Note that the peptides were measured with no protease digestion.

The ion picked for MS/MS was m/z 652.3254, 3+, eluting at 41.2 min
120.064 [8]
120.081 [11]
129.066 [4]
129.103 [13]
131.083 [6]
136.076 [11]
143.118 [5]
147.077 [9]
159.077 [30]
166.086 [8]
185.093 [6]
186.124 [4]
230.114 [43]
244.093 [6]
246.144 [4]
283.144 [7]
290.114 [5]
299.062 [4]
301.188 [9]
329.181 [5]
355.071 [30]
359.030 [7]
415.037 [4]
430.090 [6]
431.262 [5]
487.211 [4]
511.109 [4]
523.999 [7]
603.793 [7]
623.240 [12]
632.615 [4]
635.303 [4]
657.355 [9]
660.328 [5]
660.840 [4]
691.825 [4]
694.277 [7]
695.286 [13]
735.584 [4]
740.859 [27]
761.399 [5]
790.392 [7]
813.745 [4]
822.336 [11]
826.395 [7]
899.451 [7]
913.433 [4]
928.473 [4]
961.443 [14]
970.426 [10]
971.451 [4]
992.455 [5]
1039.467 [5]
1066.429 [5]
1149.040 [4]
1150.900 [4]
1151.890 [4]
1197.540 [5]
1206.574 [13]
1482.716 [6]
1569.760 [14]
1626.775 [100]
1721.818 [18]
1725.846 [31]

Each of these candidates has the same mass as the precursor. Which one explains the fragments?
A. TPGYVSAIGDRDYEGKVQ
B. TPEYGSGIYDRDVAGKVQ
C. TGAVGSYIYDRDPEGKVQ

C; TGAVGSYIYDRDPEGKVQ.

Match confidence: 99%
Assignments: 1626.775 -> y14, 230.114 -> b3, 1725.846 -> y15, 159.077 -> b2, 1569.760 -> y13, 1206.574 -> y10, 136.076 -> imm Y, 657.355 -> y6, 301.188 -> a4, 147.077 -> y1, 603.793 -> y10^2, 131.083 -> a2, 1482.716 -> y12, 660.328 -> y11^2, 329.181 -> b4, 431.262 -> y4, 246.144 -> y2, 129.066 -> y1-H2O, 928.473 -> y8, 186.124 -> int. GK